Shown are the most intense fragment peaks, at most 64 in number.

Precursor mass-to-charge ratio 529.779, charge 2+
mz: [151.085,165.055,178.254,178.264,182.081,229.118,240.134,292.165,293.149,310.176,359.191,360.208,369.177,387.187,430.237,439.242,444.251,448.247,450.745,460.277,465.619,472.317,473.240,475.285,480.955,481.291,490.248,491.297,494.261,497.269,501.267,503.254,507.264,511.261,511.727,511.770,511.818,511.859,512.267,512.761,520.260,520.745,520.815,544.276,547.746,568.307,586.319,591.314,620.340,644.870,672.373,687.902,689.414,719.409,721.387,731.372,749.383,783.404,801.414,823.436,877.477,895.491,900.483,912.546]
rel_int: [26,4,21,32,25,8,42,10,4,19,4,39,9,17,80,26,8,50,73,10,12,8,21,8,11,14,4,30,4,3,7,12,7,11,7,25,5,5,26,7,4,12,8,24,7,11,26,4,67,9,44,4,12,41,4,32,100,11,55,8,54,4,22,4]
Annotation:
y1 +Y	182.08
y2 +K	310.18
y3 +Y	473.24
y4 +A	544.28
y5 +K	672.37
y6 +E	801.41
y7 +V	900.48
y7^2+	450.75
y8^2+ +T	501.27
b4	387.19
b6 +KA	586.32
b7 +Y	749.38
b8 +K	877.48
b8^2+	439.24
y2-H2O	292.17
y2-NH3	293.15
y6-H2O	783.40
b3-H2O	240.13
b4-H2O	369.18
b5-H2O	497.27
b6-H2O	568.31
b7-H2O	731.37
b8-H2O^2+	430.24
a4	359.19
a7	721.39
VE internal	229.12
KAYK internal	491.30
Candidate sequences:
1) GTVEKAYKY, 99%
Molecular formula: C49H75N11O15
Calculated mass: 1057.5444 Da
Share of listed intensity explained: 59%
Bond coverage: 8 of 8
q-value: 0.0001
Protein match: Zinc finger protein 606 (ZNF606, Q8WXB4)
Position in protein: 366-374
Measured neutral mass: 1057.543 Da
Order not fixed by the main ion series: none

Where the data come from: The material is from Homo sapiens. Conditions of this sample: material: brain tumor tissue; clinical group: medulloblastoma; extract: HLA class I immunoprecipitation (W6/32). Data were acquired on peptides that had not been treated with a protease. Instrument: Orbitrap Fusion Lumos (fragmentation by CID).